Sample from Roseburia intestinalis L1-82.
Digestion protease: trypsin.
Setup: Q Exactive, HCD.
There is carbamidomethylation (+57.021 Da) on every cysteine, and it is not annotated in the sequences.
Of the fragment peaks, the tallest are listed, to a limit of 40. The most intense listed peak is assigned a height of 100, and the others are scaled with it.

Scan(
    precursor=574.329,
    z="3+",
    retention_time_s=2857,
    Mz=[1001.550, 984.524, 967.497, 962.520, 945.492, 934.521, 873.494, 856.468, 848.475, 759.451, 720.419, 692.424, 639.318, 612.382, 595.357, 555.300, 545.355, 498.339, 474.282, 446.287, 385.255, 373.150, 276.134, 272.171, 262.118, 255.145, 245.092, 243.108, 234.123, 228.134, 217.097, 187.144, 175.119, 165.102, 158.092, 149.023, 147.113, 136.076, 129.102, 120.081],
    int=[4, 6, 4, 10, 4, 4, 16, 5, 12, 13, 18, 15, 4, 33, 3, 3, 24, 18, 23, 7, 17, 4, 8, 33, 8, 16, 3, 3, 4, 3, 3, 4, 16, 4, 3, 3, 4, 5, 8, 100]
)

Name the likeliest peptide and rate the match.
#1 RIGFVFQNFNLLPR: 0.99

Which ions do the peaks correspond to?
imm F 120.081, y1-NH3 158.092, y1 175.119, int NL 228.134, int NF-CO 234.123, int QN 243.108, y2-NH3 255.145, int NF 262.118, y2 272.171, int FQ 276.134, y3 385.255, a4 446.287, b4 474.282, y4 498.339, b9^2 555.300, y5-NH3 595.357, y5 612.382, a6 692.424, b6 720.419, y6 759.451, b7 848.475, y7-NH3 856.468, y7 873.494, a8 934.521, b8-NH3 945.492, b8 962.520, y8-NH3 984.524, y8 1001.550

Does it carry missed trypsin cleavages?
1, namely after R1.

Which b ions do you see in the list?
b4, b6, b7, b8 and b9.